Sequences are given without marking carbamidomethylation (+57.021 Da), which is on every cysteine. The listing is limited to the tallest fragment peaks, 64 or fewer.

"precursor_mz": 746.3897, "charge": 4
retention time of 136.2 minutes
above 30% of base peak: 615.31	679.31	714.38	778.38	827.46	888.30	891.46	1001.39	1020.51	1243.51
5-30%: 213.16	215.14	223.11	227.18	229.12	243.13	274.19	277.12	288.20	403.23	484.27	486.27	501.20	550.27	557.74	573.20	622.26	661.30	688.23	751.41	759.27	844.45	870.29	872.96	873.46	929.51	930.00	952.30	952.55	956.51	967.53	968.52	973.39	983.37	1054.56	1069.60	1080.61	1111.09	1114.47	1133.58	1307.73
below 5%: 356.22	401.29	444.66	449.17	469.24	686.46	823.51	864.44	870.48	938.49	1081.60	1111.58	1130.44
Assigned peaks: y2 288.20 | y3 401.29 | y6 686.46 | y7 823.51 | y8 952.55 | y9 1080.61 | y11 1307.73 | y13(2+) 751.41 | y15(2+) 844.45 | y16(2+) 872.96 | y17(2+) 929.51 | y19(2+) 1054.56 | y20(2+) 1111.09 | b2 215.14 | y12-NH3(2+) 714.38 | y16-NH3(2+) 864.44 | y16(2+) iso1 873.46
Ranked matches: {"LTN(deam)GFEVISYIGGEGHNLQEHSVVLIR": "high"}
PTMs: deamidation on N3
Theoretical neutral mass: 2981.5247 Da
Error: +1.7 ppm
Backbone bonds with an ion: 14 of 26
Source protein: Small ribosomal subunit protein uS12 (rpsL, Q1LI27)
Taxon: Cupriavidus metallidurans
Neutral mass: 2981.530 Da
Stretches of unproven order: L1-T2, N3-V7, S9-Y10, G13-E14, G15-H16, N17-L18, S22-V24, I26-R27

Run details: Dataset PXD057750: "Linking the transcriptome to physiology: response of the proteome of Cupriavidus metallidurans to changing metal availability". Source species: Cupriavidus metallidurans CH34. Sample conditions: medium: Tris-buffered mineral salt medium with sodium gluconate. Proteolytic enzyme: trypsin. Fragment spectra were generated by HCD and measured on Orbitrap Exploris 480.